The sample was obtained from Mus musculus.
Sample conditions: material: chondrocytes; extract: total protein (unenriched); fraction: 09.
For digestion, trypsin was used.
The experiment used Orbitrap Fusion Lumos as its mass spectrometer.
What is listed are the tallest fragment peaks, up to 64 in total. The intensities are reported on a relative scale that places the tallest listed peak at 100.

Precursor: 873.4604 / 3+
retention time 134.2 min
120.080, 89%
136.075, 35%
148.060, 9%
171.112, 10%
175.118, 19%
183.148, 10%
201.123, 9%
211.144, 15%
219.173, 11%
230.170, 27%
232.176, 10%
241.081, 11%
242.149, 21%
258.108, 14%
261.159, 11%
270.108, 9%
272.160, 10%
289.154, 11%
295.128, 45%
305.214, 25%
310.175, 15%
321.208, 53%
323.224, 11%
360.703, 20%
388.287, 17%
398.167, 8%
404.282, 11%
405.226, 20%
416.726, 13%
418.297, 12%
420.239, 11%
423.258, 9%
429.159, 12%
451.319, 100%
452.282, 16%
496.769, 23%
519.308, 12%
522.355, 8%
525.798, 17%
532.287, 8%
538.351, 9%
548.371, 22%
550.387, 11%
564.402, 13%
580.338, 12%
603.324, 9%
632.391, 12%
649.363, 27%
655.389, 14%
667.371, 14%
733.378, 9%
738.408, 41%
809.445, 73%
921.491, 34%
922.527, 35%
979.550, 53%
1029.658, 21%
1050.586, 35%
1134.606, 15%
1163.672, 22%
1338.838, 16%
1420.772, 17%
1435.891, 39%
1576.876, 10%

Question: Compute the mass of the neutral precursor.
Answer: 2617.359 Da, obtained as 3 × (m/z − 1.00728).

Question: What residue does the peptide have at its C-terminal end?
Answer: It is glutamate (E).

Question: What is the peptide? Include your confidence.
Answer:
* (+304.21)-FQSAAIGALQEASEAYLVGLFE (0.99)

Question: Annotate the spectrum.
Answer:
148.060 y1+ +E
295.128 y2+ +F
452.282 b1+ +(+304.21)-F
580.338 b2+ +Q
667.371 b3+ +S
738.408 b4+ +A
809.445 b5+ +A
922.527 b6+ +I
979.550 b7+ +G
1050.586 b8+ +A
1163.672 b9+ +L
1420.772 b11+ +QE
649.363 b3-H2O+
242.149 int AIG
120.080 imm F
136.075 imm Y
305.214 whole tag